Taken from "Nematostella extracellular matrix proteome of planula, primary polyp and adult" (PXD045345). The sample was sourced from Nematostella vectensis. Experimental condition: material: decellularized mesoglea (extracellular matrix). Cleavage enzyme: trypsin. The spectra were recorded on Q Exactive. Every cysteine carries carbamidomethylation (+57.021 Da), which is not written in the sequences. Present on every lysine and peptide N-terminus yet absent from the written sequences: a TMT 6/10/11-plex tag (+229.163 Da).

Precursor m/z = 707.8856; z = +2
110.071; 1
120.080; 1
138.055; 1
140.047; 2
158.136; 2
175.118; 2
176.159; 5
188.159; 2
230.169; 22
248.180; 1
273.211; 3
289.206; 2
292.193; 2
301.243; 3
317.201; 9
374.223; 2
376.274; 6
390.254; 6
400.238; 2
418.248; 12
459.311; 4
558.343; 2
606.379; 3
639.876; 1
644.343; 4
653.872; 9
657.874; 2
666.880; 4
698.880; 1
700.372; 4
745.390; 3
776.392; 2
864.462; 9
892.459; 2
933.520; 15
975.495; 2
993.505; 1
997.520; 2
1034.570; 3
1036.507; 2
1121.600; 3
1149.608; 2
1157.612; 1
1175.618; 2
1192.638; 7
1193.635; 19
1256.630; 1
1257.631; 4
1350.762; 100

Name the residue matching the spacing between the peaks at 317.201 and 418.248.
With a residue mass of 101.048, threonine (T) matches the gap of 101.047.

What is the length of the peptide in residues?
The peptide has 8 residues.

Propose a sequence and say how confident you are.
STPETFM[+15.9949]K
Match confidence: high, 99%

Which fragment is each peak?
120.080 immonium F, 230.169 cleaved tag, 289.206 a1, 317.201 b1, 376.274 y1, 390.254 a2, 400.238 b2-H2O, 418.248 b2, 459.311 y2-CH4SO, 606.379 y3-CH4SO, 644.343 b4, 698.880 p-H2O++, 745.390 b5, 864.462 a6, 892.459 b6, 933.520 y6-CH4SO, 975.495 b7-CH4SO, 997.520 y6, 1034.570 y7-CH4SO

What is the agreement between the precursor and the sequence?
Since the calculated m/z is 707.8863, the error works out to -0.9 ppm.

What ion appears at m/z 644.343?
m/z: 644.343 | Ion: b4 | Description: the first 4 residues (STPE), charge 1+